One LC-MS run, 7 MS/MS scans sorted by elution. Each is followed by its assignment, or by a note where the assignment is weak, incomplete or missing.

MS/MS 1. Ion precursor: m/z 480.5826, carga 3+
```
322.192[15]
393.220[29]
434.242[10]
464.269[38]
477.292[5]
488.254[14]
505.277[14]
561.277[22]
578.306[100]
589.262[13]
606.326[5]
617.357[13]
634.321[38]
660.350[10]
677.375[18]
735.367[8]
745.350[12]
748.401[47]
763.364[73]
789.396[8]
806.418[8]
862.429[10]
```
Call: [+57.0215]-KTFAEEVNAAFR - 0.40; else K[+57.0215]TFAEEVNAAFR - 0.30
The site of the modification is ambiguous.
Marked peaks (first sequence):
* 322.192 = y2
* 578.306 = y5
* 677.375 = y6
* 806.418 = y7
* 434.242 = b3
* 505.277 = b4
* 634.321 = b5
* 763.364 = b6
* 862.429 = b7
* 561.277 = y5-NH3
* 660.350 = y6-NH3
* 789.396 = y7-NH3
* 488.254 = b4-NH3
* 745.350 = b6-H2O
* 606.326 = a5
* 735.367 = a6

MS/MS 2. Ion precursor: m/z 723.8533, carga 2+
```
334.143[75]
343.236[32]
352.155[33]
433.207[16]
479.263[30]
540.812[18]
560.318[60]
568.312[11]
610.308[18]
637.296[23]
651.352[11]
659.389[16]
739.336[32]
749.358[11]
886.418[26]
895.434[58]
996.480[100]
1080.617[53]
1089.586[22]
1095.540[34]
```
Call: SYTVTGVEMFQK[+57.0215] - 0.25; else SYTVTGVEM[+57.0215]FQK - 0.10
The site of the modification is ambiguous.
Marked peaks (first sequence):
* 479.263 = y3
* 610.308 = y4
* 739.336 = y5
* 895.434 = y7
* 996.480 = y8
* 1095.540 = y9
* 352.155 = b3
* 334.143 = b3-H2O
* 433.207 = b4-H2O

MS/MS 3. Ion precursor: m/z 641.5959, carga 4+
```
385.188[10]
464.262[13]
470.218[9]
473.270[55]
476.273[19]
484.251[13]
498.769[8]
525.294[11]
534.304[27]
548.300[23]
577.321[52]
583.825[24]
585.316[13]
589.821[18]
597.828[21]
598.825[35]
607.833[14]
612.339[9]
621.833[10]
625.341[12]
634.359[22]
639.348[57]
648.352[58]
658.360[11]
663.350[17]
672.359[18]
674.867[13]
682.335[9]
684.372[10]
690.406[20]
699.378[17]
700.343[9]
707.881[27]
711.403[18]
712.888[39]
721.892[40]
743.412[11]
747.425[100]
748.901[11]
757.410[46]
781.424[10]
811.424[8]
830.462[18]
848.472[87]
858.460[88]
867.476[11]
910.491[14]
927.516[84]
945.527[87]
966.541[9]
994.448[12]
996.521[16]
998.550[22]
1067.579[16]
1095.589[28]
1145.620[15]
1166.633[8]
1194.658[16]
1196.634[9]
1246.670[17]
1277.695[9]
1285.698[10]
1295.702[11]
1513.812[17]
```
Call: no reliable match

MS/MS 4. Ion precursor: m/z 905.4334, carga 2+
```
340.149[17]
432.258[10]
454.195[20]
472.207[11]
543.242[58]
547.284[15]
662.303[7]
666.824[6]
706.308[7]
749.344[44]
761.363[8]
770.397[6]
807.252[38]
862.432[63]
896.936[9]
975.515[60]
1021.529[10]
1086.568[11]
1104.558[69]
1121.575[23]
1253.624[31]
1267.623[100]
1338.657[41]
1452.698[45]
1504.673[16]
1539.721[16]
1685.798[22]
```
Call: [+27.9949]-EISNAYEILSDDEKR - 0.85
Chemical formula: C76H120N20O31
Matched intensity: 77%
Cleavages seen: 10 of 14
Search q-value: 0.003
Residues the ladder does not order: E1-I2, S10-D11, E13-R15
Marked peaks:
* 432.258 = y3
* 547.284 = y4
* 749.344 = y6
* 862.432 = y7
* 975.515 = y8
* 1104.558 = y9
* 1267.623 = y10
* 1338.657 = y11
* 1452.698 = y12
* 1539.721 = y13
* 472.207 = b4
* 543.242 = b5
* 706.308 = b6
* 761.363 = y13-H2O^2
* 340.149 = b3-H2O
* 454.195 = b4-H2O

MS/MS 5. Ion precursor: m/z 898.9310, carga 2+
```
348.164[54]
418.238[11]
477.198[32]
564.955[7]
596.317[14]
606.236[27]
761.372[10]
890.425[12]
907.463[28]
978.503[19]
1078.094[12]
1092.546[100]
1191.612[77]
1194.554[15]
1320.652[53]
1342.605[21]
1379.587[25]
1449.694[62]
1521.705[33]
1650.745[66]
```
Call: [+27.9949]-TFAEEVNAAFRDAAEK - 0.65; else T[+27.9949]FAEEVNAAFRDAAEK - 0.20
The site of the modification is ambiguous.
Marked peaks (first sequence):
* 907.463 = y8
* 978.503 = y9
* 1092.546 = y10
* 1191.612 = y11
* 596.317 = y11^2
* 1320.652 = y12
* 1449.694 = y13
* 477.198 = b4
* 606.236 = b5
* 1521.705 = b14
* 1650.745 = b15
* 890.425 = parent-NH3^2

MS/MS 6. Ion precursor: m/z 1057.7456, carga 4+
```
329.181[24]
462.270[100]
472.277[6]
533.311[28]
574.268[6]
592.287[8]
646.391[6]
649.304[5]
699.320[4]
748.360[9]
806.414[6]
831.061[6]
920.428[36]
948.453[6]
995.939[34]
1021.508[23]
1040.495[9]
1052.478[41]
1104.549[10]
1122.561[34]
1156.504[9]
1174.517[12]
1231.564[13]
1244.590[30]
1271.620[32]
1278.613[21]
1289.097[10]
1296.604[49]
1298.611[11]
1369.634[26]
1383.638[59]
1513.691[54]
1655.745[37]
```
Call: GADIPTYVMGVNEQDYGHDVANIISNASC[+71.0371]TTNC[+57.0215]LAPFAK - 0.40
Marked peaks:
* 462.270 = y4
* 533.311 = y5
* 646.391 = y6
* 806.414 = y7
* 1021.508 = y9
* 1122.561 = y10
* 1296.604 = y11
* 1383.638 = y12
* 1655.745 = y15
* 948.453 = b9
* 1104.549 = b11
* 649.304 = internal PTYVMG

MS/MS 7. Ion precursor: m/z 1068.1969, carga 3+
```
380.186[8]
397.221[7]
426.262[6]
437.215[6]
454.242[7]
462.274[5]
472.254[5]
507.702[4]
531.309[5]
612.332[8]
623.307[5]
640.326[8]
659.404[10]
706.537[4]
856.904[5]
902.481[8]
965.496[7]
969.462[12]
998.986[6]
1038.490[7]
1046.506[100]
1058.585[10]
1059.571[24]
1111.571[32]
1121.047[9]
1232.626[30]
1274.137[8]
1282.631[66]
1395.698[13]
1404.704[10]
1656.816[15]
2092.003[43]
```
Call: WPLGWPVGAFPGPQGPYYC[+71.0371]GVGADKIWGR - 0.40
Marked peaks:
* 531.309 = y4
* 659.404 = y5
* 902.481 = y8
* 1058.585 = y10
* 1232.626 = y11
* 1395.698 = y12
* 856.904 = y15^2
* 969.462 = y17^2
* 2092.003 = y19
* 1046.506 = y19^2
* 397.221 = b3
* 454.242 = b4
* 640.326 = b5
* 1111.571 = b10
* 612.332 = a5
* 437.215 = internal PGPQG
* 472.254 = internal PVGAF

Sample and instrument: The material is from Arabidopsis thaliana. Sample conditions: material: rosette leaf, StrepTactin affinity eluate. Proteins were proteolysed with trypsin. Instrument: Q Exactive.